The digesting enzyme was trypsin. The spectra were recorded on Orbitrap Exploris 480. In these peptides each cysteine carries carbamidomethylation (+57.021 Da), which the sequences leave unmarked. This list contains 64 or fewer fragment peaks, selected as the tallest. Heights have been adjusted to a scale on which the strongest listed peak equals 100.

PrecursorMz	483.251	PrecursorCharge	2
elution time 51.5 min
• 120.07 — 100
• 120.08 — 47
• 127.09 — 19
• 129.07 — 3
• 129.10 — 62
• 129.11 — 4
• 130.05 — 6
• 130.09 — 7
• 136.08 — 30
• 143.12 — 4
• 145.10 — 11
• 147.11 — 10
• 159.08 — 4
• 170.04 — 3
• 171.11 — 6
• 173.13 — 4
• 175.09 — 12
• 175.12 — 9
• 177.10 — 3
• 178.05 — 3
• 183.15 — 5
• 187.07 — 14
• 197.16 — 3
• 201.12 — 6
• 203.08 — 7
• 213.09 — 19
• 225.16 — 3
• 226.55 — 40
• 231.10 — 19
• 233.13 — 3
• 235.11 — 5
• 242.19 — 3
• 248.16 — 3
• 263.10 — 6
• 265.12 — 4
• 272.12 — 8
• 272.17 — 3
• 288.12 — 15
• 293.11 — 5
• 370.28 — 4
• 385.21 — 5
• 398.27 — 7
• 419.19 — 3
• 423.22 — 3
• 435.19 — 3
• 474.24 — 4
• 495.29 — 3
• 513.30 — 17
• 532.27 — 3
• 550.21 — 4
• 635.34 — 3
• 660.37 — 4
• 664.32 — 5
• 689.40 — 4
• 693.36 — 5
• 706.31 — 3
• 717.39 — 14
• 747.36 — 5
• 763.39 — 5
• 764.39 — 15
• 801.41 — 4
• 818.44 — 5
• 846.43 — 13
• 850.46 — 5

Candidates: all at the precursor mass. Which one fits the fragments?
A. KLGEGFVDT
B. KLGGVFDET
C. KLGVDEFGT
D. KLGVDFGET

D; KLGVDFGET.

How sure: firm
Assigned peaks:
  120.07 y1
  242.19 b2
  398.27 b4
  513.30 b5
  660.37 b6
  717.39 b7
  846.43 b8
  231.10 y2-18
  288.12 y3-18
  435.19 y4-18
  550.21 y5-18
  225.16 b2-17
  495.29 b5-18
  370.28 a4
  689.40 a7
  818.44 a8
  474.24 precursor-18^2
  272.12 internal GVD
  385.21 internal LGVD
  419.19 internal GVDF
  120.08 immonium F